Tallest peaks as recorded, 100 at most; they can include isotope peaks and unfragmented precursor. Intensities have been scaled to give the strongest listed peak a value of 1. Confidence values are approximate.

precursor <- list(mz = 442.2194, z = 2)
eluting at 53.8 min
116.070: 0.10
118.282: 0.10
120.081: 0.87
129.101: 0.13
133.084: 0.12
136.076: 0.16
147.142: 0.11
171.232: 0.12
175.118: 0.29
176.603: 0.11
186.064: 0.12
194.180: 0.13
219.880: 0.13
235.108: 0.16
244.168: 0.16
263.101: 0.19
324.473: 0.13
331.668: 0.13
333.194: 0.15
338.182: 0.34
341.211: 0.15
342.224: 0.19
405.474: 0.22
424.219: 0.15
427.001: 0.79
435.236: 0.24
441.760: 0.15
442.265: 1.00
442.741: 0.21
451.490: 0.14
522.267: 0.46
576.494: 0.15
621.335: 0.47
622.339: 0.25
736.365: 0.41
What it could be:
1. FDVSPYR (prob. 0.99)
PTMs: none
Calculated monoisotopic mass: 882.4236 Da
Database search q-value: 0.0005
Matched peaks:
immonium F	120.08
immonium Y	136.08
y(1)	175.12
a(2)	235.11
b(2)	263.10
y(2)	338.18
y(3)	435.24
y(4)	522.27
y(5)	621.34
y(5) isotope	622.34
y(6)	736.37

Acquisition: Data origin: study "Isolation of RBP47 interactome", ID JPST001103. The sample was taken from Arabidopsis thaliana. Proteolysis was carried out with trypsin. Recorded on LTQ Orbitrap.